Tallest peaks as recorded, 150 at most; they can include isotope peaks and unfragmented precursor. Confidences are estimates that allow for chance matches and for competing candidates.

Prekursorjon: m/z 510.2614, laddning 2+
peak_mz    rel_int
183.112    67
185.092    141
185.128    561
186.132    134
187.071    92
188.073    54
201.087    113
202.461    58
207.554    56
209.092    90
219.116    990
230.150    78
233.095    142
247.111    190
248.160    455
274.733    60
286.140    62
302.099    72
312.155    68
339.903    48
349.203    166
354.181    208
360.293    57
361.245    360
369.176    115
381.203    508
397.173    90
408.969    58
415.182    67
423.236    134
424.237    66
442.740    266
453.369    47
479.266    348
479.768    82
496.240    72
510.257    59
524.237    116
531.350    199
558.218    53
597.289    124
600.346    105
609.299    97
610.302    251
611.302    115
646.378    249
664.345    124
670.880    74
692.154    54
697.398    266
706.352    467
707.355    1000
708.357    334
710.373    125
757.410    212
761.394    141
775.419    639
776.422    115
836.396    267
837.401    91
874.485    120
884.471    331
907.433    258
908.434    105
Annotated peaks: b_2 = 185.128 | y_6 = 706.352 | b_2 isotope = 186.132 | y_3 = 423.236 | b_6 = 597.289 | y_5 = 609.299 | y_3 isotope = 424.237
Best hit: LAEPGEFTR
Confidence in the match: high
Not ruled out: none close
Elemental formula: C45H70N12O15
Theoretical neutral mass: 1018.5084 Da
Error: -0.1 ppm
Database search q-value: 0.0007
Protein's organism: Chlorobaculum tepidum
Measured neutral mass: 1018.508 Da
Order not fixed by the main ion series: L1-A2, G5-E6, F7-R9

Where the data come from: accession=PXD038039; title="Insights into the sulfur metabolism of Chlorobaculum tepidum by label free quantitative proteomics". Sample: Chlorobaculum tepidum TLS. Sample conditions: material: whole cell lysate; time: 40 hours post incubation. The digesting enzyme was trypsin. The method of fragmentation was HCD.